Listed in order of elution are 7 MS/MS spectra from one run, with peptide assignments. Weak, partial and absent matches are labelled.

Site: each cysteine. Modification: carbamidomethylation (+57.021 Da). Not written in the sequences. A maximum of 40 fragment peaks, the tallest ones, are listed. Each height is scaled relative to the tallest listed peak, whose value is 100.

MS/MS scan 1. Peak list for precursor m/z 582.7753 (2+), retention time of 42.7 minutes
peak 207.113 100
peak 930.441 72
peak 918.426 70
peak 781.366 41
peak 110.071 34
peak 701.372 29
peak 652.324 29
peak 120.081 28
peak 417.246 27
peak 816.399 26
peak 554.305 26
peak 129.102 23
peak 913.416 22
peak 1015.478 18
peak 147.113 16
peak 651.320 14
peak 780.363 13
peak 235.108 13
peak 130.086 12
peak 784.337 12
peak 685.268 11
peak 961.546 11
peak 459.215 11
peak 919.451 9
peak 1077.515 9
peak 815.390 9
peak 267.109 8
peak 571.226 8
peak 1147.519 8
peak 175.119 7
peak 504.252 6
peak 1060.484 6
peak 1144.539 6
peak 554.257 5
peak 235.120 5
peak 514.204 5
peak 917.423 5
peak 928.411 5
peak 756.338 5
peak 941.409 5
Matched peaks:
mz,ion
147.113,y1
417.246,y4
554.305,y5
701.372,y6
816.399,y7
930.441,y8
1077.515,y9
235.108,b2
129.102,y1-H2O
130.086,y1-NH3
913.416,y8-NH3
1060.484,y9-NH3
207.113,a2
514.204,internal-NDFH
110.071,imm(H)
120.081,imm(F)
Proposed sequence: SFNDFHGNVK
ID confidence: secure
PTMs: none; Chemical formula: C52H73N15O16; Precursor mass error: +0.1 ppm; Bonds covered: 7 of 9; Peptide ends: one end was not made by the enzyme

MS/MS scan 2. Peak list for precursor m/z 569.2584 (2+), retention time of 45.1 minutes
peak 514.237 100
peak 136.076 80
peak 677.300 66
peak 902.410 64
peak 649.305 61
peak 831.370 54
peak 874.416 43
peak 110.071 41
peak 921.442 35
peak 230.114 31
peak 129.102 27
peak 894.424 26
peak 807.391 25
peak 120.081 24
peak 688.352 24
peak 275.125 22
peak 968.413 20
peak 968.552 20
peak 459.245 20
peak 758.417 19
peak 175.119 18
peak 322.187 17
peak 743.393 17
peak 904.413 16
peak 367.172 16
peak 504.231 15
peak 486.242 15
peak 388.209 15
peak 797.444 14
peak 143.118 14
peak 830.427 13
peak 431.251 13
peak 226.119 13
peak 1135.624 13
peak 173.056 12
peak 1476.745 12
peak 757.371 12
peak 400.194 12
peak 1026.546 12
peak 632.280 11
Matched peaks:
mz,ion
807.391,y7
894.424,y8
173.056,b2
129.102,y1-H2O
367.172,y6-NH3^2+
743.393,y7-CH4SO
830.427,y8-CH4SO
Proposed sequence: GDASGN(+0.98)LM(+15.99)LDK
ID confidence: favoured

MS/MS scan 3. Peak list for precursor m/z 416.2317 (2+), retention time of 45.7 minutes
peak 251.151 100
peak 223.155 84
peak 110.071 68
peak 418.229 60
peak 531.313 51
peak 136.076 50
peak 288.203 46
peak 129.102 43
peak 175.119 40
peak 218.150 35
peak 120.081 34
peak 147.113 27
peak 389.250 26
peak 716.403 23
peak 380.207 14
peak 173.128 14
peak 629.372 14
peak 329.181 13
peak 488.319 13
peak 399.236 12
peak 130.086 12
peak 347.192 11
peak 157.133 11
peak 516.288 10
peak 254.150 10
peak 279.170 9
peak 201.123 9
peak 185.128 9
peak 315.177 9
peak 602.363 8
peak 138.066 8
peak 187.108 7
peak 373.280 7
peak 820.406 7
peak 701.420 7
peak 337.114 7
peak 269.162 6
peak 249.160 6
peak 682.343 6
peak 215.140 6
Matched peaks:
mz,ion
147.113,y1
218.150,y2
347.192,y3
418.229,y4
531.313,y5
701.420,y7
129.102,y1-H2O
130.086,y1-NH3
201.123,y2-NH3
329.181,y3-H2O
Proposed sequence: EGILAEAK at M+1
ID confidence: probable
PTMs: none; Chemical formula: C36H63N9O13; Bonds covered: 6 of 7

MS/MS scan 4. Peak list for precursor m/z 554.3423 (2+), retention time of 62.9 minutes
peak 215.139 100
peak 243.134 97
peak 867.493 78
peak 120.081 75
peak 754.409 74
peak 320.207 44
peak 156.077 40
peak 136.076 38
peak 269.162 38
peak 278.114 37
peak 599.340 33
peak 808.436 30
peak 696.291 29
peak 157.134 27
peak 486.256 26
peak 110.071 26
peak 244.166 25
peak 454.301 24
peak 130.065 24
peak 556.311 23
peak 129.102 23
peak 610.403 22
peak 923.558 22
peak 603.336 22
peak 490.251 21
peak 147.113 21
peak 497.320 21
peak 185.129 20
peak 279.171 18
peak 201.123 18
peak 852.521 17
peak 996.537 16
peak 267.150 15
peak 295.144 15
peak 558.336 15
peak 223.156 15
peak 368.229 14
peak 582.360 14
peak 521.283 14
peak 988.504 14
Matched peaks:
mz,ion
147.113,y1
244.166,y2
454.301,y4
852.521,y8
923.558,y9
185.129,b2
129.102,y1-H2O
157.134,a2
Proposed sequence: LAAGLLDPIPK
ID confidence: probable
PTMs: none; Chemical formula: C52H90N12O14; Precursor mass error: +0.1 ppm; Bonds covered: 5 of 10; Peptide ends: one end was not made by the enzyme

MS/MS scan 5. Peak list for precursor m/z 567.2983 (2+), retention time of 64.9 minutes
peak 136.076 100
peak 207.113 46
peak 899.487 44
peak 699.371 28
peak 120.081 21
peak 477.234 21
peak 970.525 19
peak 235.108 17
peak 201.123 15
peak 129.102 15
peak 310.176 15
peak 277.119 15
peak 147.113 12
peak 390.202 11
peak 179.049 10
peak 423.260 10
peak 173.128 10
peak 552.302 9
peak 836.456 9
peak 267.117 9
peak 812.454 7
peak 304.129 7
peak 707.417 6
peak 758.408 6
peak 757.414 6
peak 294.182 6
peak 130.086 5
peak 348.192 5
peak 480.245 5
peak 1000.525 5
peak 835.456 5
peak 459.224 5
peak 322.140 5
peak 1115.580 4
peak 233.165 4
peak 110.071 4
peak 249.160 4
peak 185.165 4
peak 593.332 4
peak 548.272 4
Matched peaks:
mz,ion
147.113,y1
310.176,y2
423.260,y3
552.302,y4
699.371,y5
812.454,y6
899.487,y7
970.525,y8
235.108,b2
322.140,b3
129.102,y1-H2O
130.086,y1-NH3
304.129,b3-H2O
207.113,a2
173.128,internal-SI-CO
201.123,internal-SI
277.119,internal-FE
348.192,internal-SIF
390.202,internal-IFE
477.234,internal-SIFE
120.081,imm(F)
136.076,imm(Y)
Proposed sequence: YASIFEIYK
ID confidence: secure
PTMs: none; Chemical formula: C56H80N10O15; Precursor mass error: +1.4 ppm; Bonds covered: 8 of 8; Peptide ends: one end was not made by the enzyme

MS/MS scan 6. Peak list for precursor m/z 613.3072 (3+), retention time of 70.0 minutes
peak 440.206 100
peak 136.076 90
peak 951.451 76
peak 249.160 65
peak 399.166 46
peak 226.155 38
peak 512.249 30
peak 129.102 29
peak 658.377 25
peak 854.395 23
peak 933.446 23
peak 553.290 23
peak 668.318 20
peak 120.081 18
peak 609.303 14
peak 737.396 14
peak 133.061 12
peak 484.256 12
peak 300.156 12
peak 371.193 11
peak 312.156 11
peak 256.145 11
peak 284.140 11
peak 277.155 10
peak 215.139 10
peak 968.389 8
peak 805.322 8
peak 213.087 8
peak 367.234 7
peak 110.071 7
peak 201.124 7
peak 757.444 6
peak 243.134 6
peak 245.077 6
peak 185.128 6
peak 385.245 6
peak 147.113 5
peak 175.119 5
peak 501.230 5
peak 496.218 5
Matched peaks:
mz,ion
147.113,y1
658.377,y6
757.444,y7
805.322,b6
968.389,b7
129.102,y1-H2O
215.139,y4-NH3^2+
312.156,internal-VPD
110.071,imm(H)
120.081,imm(F)
136.076,imm(Y)
Proposed sequence: N(+0.98)HQFYNYLVPDVLSK
ID confidence: uncertain
Other candidates: NHQFYN(+0.98)YLVPDVLSK - outside chance
Same sequence; the site is what is uncertain.

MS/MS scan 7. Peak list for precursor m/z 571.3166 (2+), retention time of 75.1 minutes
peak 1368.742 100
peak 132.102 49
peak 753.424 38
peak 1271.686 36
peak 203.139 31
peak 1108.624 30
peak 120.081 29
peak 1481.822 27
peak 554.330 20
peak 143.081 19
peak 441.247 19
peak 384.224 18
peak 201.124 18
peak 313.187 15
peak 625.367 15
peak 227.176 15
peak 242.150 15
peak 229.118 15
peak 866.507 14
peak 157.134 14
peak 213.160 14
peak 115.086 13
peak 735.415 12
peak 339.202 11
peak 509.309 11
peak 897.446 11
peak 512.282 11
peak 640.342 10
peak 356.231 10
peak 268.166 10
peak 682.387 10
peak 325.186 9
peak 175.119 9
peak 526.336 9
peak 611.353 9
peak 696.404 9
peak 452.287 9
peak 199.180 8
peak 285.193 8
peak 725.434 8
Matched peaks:
mz,ion
132.102,y1
229.118,b2
897.446,b10
227.176,y2-H2O
201.124,a2
120.081,imm(F)
Proposed sequence: VEGPGGVFPGIL
ID confidence: favoured

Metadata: Cleaved with trypsin. The mass spectrometer was Orbitrap Exploris 480.